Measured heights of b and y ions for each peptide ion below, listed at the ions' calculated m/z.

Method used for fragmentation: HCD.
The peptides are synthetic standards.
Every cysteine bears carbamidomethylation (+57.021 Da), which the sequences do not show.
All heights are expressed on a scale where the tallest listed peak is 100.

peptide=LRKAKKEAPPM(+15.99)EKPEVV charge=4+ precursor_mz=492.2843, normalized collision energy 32
118.0863	75	y1
217.1547	10	y2
299.2134	4	b5++
309.2029	3	b8+++
341.5538	56	b9+++
363.2609	13	b6++
373.9048	40	b10+++
398.2874	3	b3
422.9165	16	b11+++
427.7822	9	b7++
443.2500	9	y4
463.3007	63	b8++
465.9308	7	b12+++
472.7415	2	y8++
508.6291	6	b13+++
511.8271	43	b9++
521.2679	2	y9++
540.9800	6	b14+++
560.3535	4	b10++
571.3450	3	y5
583.9942	100	b15+++
597.4195	12	b5
617.0170	72	b16+++
633.8712	11	b11++
698.3925	29	b12++
700.3876	6	y6
725.5145	4	b6
762.4399	20	b13++
847.4230	5	y7
854.5571	4	b7
875.4876	4	b15++
925.5942	18	b8
944.4758	4	y8

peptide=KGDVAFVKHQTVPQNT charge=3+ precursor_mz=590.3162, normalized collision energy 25
120.0655	10	y1
234.1084	20	y2
301.1506	3	b3
362.1670	1	y3
400.2191	2	b4
459.2198	38	y4
471.2562	3	b5
491.7771	2	b9++
555.8063	4	b10++
558.2882	2	y5
576.3120	2	y10++
606.3302	7	b11++
618.3246	3	b6
655.8644	100	b12++
704.3908	7	b13++
717.3930	5	b7
768.4201	57	b14++
820.9232	3	y15++
825.4415	14	b15++
845.4880	2	b8
1310.7216	3	b12

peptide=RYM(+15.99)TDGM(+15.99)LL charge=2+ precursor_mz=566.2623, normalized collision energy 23
132.1019	8	y1
245.1860	25	y2
370.6552	4	b6++
444.1729	42	b7++
449.2428	1	y4
467.2071	3	b3
500.7150	13	b8++
568.2548	2	b4
665.3174	1	y6
683.2817	4	b5
740.3032	16	b6
887.3386	100	b7
1000.4227	30	b8

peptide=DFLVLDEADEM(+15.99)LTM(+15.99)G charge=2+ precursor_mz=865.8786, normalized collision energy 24
223.0747	52	y2
263.1026	45	b2
324.1224	36	y3
376.1867	100	b3
437.2065	13	y4
475.2551	72	b4
584.2418	11	y5
588.3392	26	b5
703.3661	9	b6
713.2844	6	y6
828.3114	7	y7
832.4087	13	b7
899.3485	12	y8
903.4458	10	b8
1018.4728	7	b9
1028.3911	9	y9
1143.4181	15	y10
1147.5154	8	b10
1256.5021	35	y11
1294.5508	9	b11
1355.5706	11	y12
1407.6348	9	b12
1508.6825	8	b13

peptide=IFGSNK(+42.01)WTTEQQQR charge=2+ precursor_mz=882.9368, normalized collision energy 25
175.1190	11	y1
261.1598	14	b2
303.1775	13	y2
318.1812	6	b3
405.2133	4	b4
431.2361	20	y3
519.2562	11	b5
559.2947	30	y4
623.8124	4	y9++
680.8339	6	y10++
688.3373	26	y5
689.3617	24	b6
724.3499	6	y11++
752.8606	31	y12++
789.3849	49	y6
826.3948	35	y13++
875.4410	19	b7
890.4326	100	y7
976.4887	7	b8
1076.5120	91	y8
1077.5364	21	b9
1206.5790	4	b10
1246.6174	20	y9
1334.6376	3	b11
1360.6604	12	y10
1447.6924	5	y11
1462.6962	3	b12
1504.7139	20	y12
1590.7546	2	b13

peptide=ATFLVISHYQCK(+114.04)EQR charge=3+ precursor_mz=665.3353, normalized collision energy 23
173.0921	11	b2
175.1190	2	y1
303.1775	1	y2
320.1605	8	b3
417.6980	1	y5++
432.2201	1	y3
433.2445	11	b4
532.3130	6	b5
563.2589	1	y7++
631.7884	8	y8++
645.3970	1	b6
674.3580	2	y4
675.3044	19	y9++
731.8464	62	y10++
781.3806	100	y11++
781.8928	63	b12++
834.3887	3	y5
837.9227	63	y12++
910.4434	1	b14++
911.4568	64	y13++
961.9807	3	y14++
962.4473	4	y6
1125.5106	2	y7
1262.5695	1	y8

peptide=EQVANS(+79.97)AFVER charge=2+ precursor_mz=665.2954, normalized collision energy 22
175.1190	15	y1
258.1085	52	b2
304.1616	40	y2
311.1714	23	y5++
357.1768	25	b3
403.2299	46	y3
428.2140	5	b4
487.2106	22	y8++
536.7448	33	y9++
542.2569	3	b5
550.2984	29	y4
600.7740	6	y10++
621.3355	14	y5
788.3339	29	y6
902.3768	48	y7
973.4139	100	y8
1072.4823	55	y9
1155.4718	3	b10